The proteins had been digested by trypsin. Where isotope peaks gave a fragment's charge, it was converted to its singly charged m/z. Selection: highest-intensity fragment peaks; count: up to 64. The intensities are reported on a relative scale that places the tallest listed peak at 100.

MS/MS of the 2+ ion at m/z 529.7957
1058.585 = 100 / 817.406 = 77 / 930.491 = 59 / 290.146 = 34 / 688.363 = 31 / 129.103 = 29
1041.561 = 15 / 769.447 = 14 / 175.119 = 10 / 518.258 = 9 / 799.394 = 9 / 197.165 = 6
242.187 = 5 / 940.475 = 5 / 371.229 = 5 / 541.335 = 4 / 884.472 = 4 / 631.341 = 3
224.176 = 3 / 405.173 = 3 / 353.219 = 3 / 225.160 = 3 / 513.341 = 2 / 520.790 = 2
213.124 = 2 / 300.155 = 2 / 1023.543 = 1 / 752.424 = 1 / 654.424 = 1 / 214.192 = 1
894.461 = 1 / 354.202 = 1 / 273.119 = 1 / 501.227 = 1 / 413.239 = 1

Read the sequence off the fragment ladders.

The precursor, m/z 529.7957 with charge state 2+, has neutral mass 1057.577 Da.

y series, C-terminal end first, starting from the mass of water plus a proton (19.018):
y1 175.119: +156.101 = R
y2 290.146: +115.027 = D
y3 405.173: +115.027 = D
y4 518.258: +113.085 = L/I
y5 631.341: +113.083 = L/I
y6 688.363: +57.022 = G
y7 817.406: +129.043 = E
y8 930.491: +113.085 = L/I
From the last y ion up to MH+: 128.09 = K

b ions read from the N-terminal end; the starting point is a proton (1.007):
b2 242.187: +241.180 = a gap (could be K + L/I, in either order)
b3 371.229: +129.042 = E
b5 541.335: +170.106 = a gap (could be A + V, or G + L/I, in either order)
b6 654.424: +113.089 = L/I
b7 769.447: +115.023 = D
b8 884.472: +115.025 = D
Last b -> MH+ - H2O (whole peptide): 156.10 = R

We match the spectrum to KLEGILDDR, calculated mass 1057.577 Da. These steps cannot tell L from I.

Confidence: very high, 99%
Labelled peaks:
175.119	y(1)
290.146	y(2)
405.173	y(3)
518.258	y(4)
631.341	y(5)
688.363	y(6)
817.406	y(7)
930.491	y(8)
242.187	b(2)
371.229	b(3)
541.335	b(5)
654.424	b(6)
769.447	b(7)
884.472	b(8)
273.119	y(2)-NH3
501.227	y(4)-NH3
799.394	y(7)-H2O
224.176	b(2)-H2O
225.160	b(2)-NH3
353.219	b(3)-H2O
354.202	b(3)-NH3
752.424	b(7)-NH3
214.192	a(2)
513.341	a(5)
520.790	prec-H2O++
1058.585	prec
300.155	LEG internal
413.239	LEGI internal